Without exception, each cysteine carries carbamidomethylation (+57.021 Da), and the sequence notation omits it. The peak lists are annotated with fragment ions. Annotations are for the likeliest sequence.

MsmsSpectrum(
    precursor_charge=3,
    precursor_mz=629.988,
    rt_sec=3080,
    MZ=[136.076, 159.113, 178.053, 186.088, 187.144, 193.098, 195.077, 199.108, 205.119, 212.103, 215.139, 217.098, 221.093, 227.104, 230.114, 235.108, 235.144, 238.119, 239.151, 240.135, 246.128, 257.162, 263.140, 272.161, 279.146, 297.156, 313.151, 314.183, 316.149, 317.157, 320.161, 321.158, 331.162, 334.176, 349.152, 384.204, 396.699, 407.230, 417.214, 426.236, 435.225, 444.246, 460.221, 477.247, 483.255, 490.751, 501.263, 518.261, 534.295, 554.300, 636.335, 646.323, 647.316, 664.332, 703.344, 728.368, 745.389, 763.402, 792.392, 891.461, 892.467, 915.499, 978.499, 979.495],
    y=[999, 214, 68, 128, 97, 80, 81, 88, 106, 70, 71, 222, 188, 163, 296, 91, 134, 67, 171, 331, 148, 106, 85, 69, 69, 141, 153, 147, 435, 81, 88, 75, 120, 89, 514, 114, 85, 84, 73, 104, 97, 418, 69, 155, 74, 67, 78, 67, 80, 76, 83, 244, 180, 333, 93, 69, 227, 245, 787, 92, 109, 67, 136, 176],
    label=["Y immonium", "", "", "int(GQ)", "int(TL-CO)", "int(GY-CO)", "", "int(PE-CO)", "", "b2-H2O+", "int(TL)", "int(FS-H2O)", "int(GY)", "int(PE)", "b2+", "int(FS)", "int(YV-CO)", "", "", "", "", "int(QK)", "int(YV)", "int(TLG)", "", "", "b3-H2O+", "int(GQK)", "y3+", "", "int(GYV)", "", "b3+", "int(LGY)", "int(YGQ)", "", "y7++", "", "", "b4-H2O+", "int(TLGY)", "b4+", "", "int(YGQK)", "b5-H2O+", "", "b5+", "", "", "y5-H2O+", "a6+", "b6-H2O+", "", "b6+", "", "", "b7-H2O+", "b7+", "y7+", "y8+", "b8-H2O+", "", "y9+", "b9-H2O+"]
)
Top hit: TQTLGYVFSVYGQKPEA (prob. 0.99)
Modified residues: none | Formula: C87H130N20O27 | Calculated monoisotopic mass: 1886.9414 Da | Bond coverage: 10 of 16 | Organism: Gibberella zeae

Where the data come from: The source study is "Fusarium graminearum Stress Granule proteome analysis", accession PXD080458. The sample was prepared from Fusarium graminearum. The study characterises heat shock-induced stress granule-like structures in the wheat pathogen Fusarium graminearum, using purification followed by RNA-seq and proteomics. Proteins in the stress granule-enriched fraction were compared with whole-cell lysate under heat shock to find putative stress granule components, such as the mRNA export factor FgYra1. The sample: extract: stress granule-enriched fraction. The protease used was trypsin. The data come from Q Exactive.